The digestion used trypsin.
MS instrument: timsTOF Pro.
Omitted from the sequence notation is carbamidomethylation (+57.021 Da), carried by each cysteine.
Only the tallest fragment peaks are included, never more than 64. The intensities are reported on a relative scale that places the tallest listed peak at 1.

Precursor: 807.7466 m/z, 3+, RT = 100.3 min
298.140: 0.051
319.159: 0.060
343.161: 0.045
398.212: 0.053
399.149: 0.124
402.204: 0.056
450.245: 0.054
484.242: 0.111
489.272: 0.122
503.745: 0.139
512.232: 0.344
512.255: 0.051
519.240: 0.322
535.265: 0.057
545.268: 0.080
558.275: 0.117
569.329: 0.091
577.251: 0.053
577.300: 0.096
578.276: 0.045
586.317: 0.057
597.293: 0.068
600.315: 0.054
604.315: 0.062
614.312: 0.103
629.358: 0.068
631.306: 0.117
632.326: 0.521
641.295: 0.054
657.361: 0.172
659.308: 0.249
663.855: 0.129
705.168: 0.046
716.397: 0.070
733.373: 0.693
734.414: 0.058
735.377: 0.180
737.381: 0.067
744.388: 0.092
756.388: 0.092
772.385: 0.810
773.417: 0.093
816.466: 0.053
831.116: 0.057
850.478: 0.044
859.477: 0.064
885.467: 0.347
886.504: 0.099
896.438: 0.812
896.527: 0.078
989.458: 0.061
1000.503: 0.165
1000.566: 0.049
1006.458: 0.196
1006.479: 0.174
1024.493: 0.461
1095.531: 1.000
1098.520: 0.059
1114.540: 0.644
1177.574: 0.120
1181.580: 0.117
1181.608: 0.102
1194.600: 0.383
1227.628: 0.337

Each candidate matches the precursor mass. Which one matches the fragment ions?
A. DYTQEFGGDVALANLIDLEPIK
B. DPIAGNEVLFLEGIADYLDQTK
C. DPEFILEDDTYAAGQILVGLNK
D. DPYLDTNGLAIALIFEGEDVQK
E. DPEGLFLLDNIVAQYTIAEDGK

E, namely DPEGLFLLDNIVAQYTIAEDGK.

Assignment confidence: 99%
Fragment matches: 1095.53 is y10; 896.44 is y8; 772.39 is b7; 733.37 is y7; 1114.54 is b10; 632.33 is y6; 1024.49 is y9; 1194.60 is y11; 885.47 is b8; 512.23 is b5; 1227.63 is b11; 519.24 is y5; 659.31 is b6; 1006.48 is y9-H2O; 657.36 is int(PEGLFL); 1000.50 is b9; 503.75 is y9-H2O^2; 399.15 is b4; 489.27 is int(FLLD); 1177.57 is y11-NH3; 631.31 is a6; 484.24 is a5; 614.31 is y6-H2O; 744.39 is a7; 319.16 is y3; 641.30 is b6-H2O; 343.16 is int(LDN)